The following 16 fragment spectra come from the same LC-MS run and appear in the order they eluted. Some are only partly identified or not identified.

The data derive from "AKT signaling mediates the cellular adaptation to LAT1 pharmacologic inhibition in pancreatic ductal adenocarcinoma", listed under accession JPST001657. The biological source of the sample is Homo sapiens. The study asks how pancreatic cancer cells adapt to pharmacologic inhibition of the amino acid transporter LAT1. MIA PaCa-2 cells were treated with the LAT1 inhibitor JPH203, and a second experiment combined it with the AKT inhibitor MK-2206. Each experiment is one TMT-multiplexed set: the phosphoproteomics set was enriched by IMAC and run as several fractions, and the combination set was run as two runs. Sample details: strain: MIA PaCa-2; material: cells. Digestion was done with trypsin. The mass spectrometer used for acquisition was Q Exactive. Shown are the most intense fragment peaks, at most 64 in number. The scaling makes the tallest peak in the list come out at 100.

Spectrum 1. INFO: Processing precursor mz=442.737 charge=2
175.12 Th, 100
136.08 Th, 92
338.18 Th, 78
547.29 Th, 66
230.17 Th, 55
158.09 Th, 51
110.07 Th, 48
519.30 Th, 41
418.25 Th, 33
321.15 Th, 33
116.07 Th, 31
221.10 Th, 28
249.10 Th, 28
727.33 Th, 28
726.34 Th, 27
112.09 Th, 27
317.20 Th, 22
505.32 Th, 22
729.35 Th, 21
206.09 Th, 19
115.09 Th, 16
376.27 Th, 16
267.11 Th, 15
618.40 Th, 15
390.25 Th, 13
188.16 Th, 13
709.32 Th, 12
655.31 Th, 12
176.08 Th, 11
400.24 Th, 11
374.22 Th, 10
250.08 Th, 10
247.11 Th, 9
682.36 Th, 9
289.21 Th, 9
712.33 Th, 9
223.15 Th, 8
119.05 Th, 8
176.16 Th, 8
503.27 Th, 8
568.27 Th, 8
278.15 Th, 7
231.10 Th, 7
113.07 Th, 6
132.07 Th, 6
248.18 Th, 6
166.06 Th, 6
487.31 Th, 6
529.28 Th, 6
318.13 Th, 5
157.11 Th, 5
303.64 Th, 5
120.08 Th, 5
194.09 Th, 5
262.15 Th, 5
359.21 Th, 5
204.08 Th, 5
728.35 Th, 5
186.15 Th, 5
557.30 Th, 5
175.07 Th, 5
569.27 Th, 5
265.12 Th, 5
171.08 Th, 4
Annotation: none made
Proposed sequence: no confident match
Precursor neutral mass: 883.459 Da

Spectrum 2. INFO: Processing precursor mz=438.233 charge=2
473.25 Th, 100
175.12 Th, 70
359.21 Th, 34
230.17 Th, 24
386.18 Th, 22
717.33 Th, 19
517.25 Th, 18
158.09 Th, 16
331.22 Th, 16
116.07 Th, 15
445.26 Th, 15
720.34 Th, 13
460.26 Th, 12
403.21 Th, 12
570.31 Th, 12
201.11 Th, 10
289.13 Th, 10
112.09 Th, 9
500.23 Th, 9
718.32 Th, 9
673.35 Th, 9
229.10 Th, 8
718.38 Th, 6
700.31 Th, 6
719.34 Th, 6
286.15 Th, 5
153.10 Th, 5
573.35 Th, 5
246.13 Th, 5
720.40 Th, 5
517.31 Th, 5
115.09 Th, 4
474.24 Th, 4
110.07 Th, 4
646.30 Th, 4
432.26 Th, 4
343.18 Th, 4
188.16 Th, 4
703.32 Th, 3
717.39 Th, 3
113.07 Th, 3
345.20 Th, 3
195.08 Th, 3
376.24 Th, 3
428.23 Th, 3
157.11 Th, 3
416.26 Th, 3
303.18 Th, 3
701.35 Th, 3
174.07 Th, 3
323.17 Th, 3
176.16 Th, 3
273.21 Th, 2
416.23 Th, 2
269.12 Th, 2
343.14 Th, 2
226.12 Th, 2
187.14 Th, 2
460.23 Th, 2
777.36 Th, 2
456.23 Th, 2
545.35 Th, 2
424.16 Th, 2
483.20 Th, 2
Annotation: none made
Proposed sequence: no peptide assigned
Precursor neutral mass: 874.451 Da

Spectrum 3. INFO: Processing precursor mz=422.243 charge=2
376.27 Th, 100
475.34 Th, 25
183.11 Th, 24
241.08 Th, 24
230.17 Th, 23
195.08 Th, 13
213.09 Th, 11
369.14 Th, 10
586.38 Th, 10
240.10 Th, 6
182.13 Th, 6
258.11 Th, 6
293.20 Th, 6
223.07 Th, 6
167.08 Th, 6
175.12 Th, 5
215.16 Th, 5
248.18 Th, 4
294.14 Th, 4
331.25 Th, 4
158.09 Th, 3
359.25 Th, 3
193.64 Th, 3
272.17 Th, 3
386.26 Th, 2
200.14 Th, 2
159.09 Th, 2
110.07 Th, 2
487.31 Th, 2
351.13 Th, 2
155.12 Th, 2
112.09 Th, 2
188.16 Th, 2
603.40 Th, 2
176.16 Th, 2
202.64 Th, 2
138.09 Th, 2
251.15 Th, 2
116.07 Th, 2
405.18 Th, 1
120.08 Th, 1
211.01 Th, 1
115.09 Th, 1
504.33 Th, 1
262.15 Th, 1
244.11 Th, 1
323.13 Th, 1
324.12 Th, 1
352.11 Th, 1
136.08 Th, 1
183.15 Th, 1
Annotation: 175.12 y1 +R, 487.31 y4 +GRV, 586.38 y5 +V, 258.11 b2 +[Acetyl]-SQ, 158.09 y1-NH3, 240.10 b2-H2O, 241.08 b2-NH3, 112.09 imm. R-NH3
Proposed sequence: [Acetyl]-SQVGRVR
Reliability: toss-up
Close rivals: nothing close
Precursor neutral mass: 842.471 Da

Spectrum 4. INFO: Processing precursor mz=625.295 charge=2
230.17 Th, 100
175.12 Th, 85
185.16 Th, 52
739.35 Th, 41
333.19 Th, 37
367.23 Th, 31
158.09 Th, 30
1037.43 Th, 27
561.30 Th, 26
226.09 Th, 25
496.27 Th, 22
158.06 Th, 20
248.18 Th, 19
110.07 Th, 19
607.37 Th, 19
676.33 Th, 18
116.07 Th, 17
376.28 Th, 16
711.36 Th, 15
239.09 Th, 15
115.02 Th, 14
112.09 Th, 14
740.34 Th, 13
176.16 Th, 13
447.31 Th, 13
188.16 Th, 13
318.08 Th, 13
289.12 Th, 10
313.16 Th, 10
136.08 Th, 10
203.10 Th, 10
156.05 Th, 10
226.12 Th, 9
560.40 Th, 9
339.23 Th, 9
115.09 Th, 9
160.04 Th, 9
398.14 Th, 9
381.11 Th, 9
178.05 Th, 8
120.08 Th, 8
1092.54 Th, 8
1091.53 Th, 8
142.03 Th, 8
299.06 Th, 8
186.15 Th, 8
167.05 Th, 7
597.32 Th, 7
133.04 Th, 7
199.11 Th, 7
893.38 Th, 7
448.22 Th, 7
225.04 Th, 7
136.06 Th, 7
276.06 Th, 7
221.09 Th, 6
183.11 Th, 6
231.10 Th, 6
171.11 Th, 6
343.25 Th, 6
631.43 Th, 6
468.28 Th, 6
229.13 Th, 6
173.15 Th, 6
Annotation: none made
Proposed sequence: unassigned
Precursor neutral mass: 1248.575 Da

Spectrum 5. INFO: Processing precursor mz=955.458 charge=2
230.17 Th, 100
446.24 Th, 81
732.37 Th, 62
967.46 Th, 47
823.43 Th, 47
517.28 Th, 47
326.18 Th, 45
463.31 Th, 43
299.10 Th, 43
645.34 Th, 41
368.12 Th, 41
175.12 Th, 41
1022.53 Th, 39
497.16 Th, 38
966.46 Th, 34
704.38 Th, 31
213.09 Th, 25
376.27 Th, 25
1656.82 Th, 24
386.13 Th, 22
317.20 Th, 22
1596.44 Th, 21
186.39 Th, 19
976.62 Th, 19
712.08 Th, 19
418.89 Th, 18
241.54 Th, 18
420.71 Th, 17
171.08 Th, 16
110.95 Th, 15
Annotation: 175.12 y1 +R, 966.46 y9, 317.20 b1 +[TMT6plex]-S, 446.24 b2 +E, 517.28 b3 +A, 645.34 b5 +AG, 732.37 b6 +S, 326.18 y3-NH3, 704.38 a6, 230.17 tag ion
Proposed sequence: [TMT6plex]-SEAAGSPDQGSTYSPAR
Reliability: very likely
Close rivals: nothing close
PTMs: a TMT 6/10/11-plex tag on the N-terminus
Formula: C76[13C]4H125N22[15N]O31
Theoretical neutral mass: 1908.9016 Da
Protein's organism: Homo sapiens
Precursor neutral mass: 1908.901 Da

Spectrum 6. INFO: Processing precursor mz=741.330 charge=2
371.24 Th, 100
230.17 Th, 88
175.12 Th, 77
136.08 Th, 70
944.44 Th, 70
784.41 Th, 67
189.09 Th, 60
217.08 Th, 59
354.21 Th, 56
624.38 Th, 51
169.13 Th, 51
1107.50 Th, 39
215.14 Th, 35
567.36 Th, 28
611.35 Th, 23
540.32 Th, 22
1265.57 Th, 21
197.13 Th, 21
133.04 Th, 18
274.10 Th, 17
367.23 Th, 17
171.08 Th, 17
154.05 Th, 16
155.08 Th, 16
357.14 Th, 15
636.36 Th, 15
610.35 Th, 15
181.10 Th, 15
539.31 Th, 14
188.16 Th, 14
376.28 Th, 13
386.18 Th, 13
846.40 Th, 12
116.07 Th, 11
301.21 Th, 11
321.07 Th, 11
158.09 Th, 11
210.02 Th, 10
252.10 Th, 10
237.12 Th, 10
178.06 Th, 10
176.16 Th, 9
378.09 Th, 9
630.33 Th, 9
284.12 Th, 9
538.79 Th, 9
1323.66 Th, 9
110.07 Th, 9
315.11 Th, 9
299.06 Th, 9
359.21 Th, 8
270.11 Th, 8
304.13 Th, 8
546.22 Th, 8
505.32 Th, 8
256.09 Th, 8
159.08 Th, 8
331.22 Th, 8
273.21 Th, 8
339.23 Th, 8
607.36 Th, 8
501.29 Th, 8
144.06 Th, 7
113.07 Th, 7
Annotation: none made
Proposed sequence: not identified
Precursor neutral mass: 1480.645 Da

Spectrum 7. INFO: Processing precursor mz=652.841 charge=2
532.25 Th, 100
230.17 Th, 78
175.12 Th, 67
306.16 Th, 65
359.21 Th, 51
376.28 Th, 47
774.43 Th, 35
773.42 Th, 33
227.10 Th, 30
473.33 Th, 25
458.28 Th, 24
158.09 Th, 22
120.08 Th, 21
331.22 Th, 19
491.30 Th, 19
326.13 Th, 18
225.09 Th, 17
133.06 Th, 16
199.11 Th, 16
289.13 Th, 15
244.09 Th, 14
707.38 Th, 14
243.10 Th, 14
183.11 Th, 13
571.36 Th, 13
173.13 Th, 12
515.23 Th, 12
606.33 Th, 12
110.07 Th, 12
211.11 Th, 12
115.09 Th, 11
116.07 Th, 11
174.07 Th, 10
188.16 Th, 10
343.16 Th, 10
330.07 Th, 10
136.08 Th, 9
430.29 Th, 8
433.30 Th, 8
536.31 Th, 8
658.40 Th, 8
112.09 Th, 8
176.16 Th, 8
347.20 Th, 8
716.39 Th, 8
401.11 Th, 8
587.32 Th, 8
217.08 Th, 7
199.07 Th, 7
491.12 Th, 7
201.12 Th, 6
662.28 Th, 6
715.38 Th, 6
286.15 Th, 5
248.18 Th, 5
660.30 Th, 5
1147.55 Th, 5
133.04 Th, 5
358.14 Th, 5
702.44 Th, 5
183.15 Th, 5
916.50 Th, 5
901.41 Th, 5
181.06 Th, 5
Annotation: 175.12 y1 +R, 306.16 y2 +M, 532.25 y4 +PE, 359.21 b1 +[TMT6plex]-E, 458.28 b2 +V, 571.36 b3 +L, 658.40 b4 +S, 773.42 b5 +D, 158.09 y1-NH3, 289.13 y2-NH3, 515.23 y4-NH3, 331.22 a1, 430.29 a2, 173.13 int. LS-CO, 183.11 int. LS-H2O, 199.11 int. PE-CO, 201.12 int. LS, 227.10 int. PE, 358.14 int. PEM, 112.09 imm. R-NH3, 230.17 tag ion
Proposed sequence: [TMT6plex]-EVLSDPEMR
Reliability: very likely
Close rivals: nothing close
PTMs: a TMT 6/10/11-plex tag on the N-terminus
Formula: C52[13C]4H94N13[15N]O19S
Theoretical neutral mass: 1303.6645 Da
Protein's organism: Homo sapiens
Precursor neutral mass: 1303.667 Da

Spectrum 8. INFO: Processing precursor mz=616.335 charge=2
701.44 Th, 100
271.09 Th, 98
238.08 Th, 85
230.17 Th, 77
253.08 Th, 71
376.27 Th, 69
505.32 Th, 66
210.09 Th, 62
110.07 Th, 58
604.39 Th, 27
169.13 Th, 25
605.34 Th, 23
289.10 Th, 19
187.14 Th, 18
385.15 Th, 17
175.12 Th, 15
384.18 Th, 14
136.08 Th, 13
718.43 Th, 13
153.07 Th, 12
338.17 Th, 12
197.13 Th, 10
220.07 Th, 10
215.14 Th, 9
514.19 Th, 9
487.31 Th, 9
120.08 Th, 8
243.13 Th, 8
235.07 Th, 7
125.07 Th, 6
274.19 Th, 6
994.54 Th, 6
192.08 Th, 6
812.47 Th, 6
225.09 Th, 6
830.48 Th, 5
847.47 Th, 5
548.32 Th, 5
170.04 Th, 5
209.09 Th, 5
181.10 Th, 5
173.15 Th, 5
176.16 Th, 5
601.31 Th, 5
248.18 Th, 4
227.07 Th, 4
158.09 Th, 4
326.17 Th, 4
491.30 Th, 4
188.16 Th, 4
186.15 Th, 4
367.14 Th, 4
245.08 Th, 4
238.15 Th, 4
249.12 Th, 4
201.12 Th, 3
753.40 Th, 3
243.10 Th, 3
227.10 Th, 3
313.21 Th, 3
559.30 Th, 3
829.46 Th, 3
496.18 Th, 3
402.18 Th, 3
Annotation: none made
Proposed sequence: unassigned
Precursor neutral mass: 1230.655 Da

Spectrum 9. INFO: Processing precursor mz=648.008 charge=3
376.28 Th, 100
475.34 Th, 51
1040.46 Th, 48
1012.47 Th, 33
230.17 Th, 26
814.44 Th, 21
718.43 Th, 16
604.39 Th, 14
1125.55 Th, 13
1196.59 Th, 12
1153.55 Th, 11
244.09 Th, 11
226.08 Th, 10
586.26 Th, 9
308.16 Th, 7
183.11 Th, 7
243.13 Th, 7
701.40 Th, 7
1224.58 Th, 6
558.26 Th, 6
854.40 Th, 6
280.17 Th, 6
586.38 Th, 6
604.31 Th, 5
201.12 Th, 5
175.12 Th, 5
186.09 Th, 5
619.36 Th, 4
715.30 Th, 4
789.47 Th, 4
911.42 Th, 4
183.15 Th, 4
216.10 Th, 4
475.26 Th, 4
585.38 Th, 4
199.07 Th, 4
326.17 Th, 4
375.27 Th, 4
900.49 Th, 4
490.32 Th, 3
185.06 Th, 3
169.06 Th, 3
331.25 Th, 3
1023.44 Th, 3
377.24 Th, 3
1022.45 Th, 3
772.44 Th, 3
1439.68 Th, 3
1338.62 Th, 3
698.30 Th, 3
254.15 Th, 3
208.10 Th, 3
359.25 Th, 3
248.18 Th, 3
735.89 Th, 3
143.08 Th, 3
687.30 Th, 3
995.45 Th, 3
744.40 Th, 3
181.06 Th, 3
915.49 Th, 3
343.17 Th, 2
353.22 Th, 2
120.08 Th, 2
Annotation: none made
Proposed sequence: no confident match
Precursor neutral mass: 1941.002 Da

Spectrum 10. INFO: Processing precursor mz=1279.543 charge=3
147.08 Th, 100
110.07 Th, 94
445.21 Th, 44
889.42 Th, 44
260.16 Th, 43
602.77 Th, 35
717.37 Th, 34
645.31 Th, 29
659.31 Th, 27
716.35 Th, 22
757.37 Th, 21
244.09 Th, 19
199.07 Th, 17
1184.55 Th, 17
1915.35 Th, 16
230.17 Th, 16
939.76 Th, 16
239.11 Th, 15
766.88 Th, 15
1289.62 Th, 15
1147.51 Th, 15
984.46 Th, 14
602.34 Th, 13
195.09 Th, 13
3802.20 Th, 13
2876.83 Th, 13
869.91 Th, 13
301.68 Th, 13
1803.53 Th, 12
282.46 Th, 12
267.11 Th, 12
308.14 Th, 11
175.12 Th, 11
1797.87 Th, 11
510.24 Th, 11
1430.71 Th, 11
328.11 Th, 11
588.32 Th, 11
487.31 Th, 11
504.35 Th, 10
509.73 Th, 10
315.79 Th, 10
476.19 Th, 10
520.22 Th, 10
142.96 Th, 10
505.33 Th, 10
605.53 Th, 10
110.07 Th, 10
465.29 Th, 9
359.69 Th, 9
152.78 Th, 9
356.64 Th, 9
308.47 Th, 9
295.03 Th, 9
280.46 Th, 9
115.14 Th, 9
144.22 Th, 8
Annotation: 147.08 y1 +Q, 260.16 y2 +L, 487.31 b2 +[TMT6plex]-TR, 602.34 b3 +D, 301.68 b3^2+, 717.37 b4 +D, 889.42 b6 +GD, 445.21 b6^2+, 509.73 b7^2+ +E, 1147.51 b8 +E, 602.77 b9^2+ +G, 659.31 b10^2+ +L, 757.37 b5-NH3, 239.11 int. EH-CO, 244.09 int. QD, 267.11 int. EH, 110.07 imm. H, 230.17 tag ion
Proposed sequence: [TMT6plex]-TRDDGDEEGLLT[Phospho]HSEEELEHSQDTDADDGALQ
Reliability: likely
Close rivals: [TMT6plex]-TRDDGDEEGLLTHSEEELEHS[Phospho]QDTDADDGALQ (long shot); [TMT6plex]-TRDDGDEEGLLTHSEEELEHSQDT[Phospho]DADDGALQ (long shot)
Protein's organism: Homo sapiens
Precursor neutral mass: 3835.607 Da

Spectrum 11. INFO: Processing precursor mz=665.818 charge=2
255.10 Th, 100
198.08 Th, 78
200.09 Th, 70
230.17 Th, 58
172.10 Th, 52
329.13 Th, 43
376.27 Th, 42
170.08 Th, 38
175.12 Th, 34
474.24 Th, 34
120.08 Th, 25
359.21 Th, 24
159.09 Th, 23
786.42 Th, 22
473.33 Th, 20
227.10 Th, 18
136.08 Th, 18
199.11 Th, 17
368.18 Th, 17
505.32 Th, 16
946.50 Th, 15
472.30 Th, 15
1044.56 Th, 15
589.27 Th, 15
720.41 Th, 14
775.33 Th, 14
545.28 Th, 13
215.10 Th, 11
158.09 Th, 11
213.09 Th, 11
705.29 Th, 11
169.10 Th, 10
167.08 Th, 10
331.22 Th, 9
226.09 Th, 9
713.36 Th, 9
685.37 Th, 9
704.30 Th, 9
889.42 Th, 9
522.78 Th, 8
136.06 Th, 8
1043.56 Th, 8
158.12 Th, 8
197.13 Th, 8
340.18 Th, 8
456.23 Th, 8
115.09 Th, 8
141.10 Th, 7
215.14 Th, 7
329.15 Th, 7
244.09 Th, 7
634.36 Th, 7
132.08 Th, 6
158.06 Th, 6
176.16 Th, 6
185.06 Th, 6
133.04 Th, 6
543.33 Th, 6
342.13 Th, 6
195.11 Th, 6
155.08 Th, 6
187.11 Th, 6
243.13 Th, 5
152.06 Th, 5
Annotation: none made
Proposed sequence: not identified
Precursor neutral mass: 1329.621 Da

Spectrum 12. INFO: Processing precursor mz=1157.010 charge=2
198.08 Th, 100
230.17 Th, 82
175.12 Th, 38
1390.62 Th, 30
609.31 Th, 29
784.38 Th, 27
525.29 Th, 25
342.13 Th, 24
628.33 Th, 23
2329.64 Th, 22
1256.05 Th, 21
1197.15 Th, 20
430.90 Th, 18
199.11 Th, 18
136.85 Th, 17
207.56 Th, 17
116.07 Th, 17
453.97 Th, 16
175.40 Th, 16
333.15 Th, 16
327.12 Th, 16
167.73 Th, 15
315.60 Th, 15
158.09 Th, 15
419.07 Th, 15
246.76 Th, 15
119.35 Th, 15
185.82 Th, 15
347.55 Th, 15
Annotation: none made
Proposed sequence: no peptide assigned
Precursor neutral mass: 2312.005 Da

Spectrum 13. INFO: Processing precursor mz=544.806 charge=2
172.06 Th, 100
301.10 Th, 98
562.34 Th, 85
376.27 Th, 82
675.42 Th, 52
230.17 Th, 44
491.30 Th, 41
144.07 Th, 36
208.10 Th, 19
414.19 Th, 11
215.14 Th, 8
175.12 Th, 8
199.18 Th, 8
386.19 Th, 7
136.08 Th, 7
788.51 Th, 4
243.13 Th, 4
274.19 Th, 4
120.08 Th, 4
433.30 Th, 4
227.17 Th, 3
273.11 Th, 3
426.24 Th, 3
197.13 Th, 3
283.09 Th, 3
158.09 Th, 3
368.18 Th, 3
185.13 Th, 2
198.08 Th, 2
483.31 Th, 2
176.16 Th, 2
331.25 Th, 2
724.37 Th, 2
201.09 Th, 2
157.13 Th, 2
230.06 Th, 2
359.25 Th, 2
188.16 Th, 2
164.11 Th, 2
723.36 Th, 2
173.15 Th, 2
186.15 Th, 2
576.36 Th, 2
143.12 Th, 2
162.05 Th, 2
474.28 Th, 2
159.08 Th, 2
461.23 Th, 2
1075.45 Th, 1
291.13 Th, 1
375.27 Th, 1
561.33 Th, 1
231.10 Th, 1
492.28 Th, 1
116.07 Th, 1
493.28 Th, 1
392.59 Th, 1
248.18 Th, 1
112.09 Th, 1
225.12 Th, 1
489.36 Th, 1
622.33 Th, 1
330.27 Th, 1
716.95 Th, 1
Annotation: none made
Proposed sequence: no confident match
Precursor neutral mass: 1087.597 Da

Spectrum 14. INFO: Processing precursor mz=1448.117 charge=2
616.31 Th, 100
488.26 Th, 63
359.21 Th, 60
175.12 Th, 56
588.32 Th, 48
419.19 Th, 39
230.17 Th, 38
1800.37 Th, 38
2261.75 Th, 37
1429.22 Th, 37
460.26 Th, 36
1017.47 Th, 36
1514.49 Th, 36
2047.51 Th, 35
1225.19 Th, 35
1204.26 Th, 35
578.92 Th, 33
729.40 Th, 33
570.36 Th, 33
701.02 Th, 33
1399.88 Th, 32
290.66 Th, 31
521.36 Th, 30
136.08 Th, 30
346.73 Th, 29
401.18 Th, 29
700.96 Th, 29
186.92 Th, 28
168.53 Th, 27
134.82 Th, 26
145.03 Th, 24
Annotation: 175.12 y1 +R, 419.19 y3 +ED, 1017.47 y8, 359.21 b1 +[TMT6plex]-E, 488.26 b2 +E, 616.31 b3 +Q, 729.40 b4 +L, 401.18 y3-H2O, 460.26 a2, 588.32 a3, 136.08 imm. Y, 230.17 tag ion
Proposed sequence: [TMT6plex]-EEQLYDGYDEEYDC[Carbamidomethyl]PILDEDR
Reliability: very likely
Close rivals: nothing close
PTMs: a TMT 6/10/11-plex tag on the N-terminus and carbamidomethylation on C14
Formula: C121[13C]4H180N27[15N]O49S
Theoretical neutral mass: 2894.2279 Da
Protein's organism: Homo sapiens
Precursor neutral mass: 2894.219 Da

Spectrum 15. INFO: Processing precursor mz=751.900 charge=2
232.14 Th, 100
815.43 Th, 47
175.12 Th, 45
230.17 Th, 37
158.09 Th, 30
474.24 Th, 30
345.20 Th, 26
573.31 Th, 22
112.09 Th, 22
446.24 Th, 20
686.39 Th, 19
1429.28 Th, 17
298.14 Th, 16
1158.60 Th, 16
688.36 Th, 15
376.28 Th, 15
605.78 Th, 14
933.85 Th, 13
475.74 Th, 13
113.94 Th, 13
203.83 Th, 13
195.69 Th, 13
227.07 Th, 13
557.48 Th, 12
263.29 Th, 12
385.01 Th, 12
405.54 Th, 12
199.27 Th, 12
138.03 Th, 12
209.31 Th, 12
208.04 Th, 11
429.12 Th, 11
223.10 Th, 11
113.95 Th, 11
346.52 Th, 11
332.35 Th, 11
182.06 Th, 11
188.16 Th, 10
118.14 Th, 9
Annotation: 175.12 y1 +R, 232.14 y2 +G, 688.36 y6, 1158.60 y10, 345.20 b1 +[TMT6plex]-D, 474.24 b2 +E, 573.31 b3 +V, 686.39 b4 +L, 815.43 b5 +E, 158.09 y1-NH3, 446.24 a2, 112.09 imm. R-NH3, 230.17 tag ion
Proposed sequence: [TMT6plex]-DEVLEVLEDGR
Reliability: very likely
Close rivals: nothing close
PTMs: a TMT 6/10/11-plex tag on the N-terminus
Formula: C61[13C]4H108N15[15N]O24
Theoretical neutral mass: 1501.7827 Da
Protein's organism: Homo sapiens
Precursor neutral mass: 1501.785 Da

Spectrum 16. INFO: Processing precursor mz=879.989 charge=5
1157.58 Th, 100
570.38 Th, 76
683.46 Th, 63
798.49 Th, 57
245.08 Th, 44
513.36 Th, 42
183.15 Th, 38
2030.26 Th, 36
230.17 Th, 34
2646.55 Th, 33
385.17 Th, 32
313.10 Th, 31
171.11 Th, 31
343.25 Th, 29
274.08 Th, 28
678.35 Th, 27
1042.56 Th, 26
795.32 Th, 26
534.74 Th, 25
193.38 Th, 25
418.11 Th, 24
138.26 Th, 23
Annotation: 343.25 b1 +[TMT6plex]-L, 513.36 b3 +GL, 570.38 b4 +G, 683.46 b5 +I, 798.49 b6 +D, 1042.56 b8 +ED, 1157.58 b9 +D, 171.11 int. GL, 245.08 int. DE, 385.17 int. DPTA, 230.17 tag ion
Proposed sequence: [TMT6plex]-LGLGIDEDDPTADDTSAAVTEEM[Oxidation]PPLEGDDDTSRMEEVD
Reliability: long shot
Close rivals: [TMT6plex]-LGLGIDEDDPTADDTSAAVTEEMPPLEGDDDTSRM[Oxidation]EEVD (long shot)
Precursor neutral mass: 4394.909 Da